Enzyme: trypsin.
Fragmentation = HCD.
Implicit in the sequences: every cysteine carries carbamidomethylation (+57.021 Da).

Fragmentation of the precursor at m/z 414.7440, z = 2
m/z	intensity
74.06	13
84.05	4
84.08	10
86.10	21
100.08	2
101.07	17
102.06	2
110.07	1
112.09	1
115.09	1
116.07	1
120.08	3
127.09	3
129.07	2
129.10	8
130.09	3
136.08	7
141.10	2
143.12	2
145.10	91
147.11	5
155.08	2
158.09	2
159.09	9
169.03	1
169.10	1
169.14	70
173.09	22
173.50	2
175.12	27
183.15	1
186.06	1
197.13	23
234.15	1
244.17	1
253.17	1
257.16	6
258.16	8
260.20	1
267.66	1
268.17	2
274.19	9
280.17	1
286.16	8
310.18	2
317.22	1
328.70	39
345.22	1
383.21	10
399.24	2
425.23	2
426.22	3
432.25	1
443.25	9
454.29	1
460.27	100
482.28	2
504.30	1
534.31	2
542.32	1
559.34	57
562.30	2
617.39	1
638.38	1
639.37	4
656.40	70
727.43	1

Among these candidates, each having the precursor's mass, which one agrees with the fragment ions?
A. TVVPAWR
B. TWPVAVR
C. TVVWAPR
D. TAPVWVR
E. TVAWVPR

D, namely TAPVWVR. Matches among the b and y ions: 2 for A, 4 for B, 2 for C, 9 for D and 2 for E.

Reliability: 99%
Explained peaks: 175.12 y1 +R | 274.19 y2 +V | 460.27 y3 +W | 559.34 y4 +V | 280.17 y4^2 | 656.40 y5 +P | 328.70 y5^2 | 727.43 y6 +A | 173.09 b2 +TA | 158.09 y1-NH3 | 257.16 y2-NH3 | 443.25 y3-NH3 | 542.32 y4-NH3 | 639.37 y5-NH3 | 155.08 b2-H2O | 74.06 a1 | 145.10 a2 | 141.10 internal-AP-CO | 169.10 internal-AP | 169.14 internal-PV-CO | 197.13 internal-PV | 258.16 internal-VW-CO | 268.17 internal-APV | 286.16 internal-VW | 383.21 internal-PVW | 482.28 internal-PVWV | 112.09 imm(R-NH3) | 159.09 imm(W)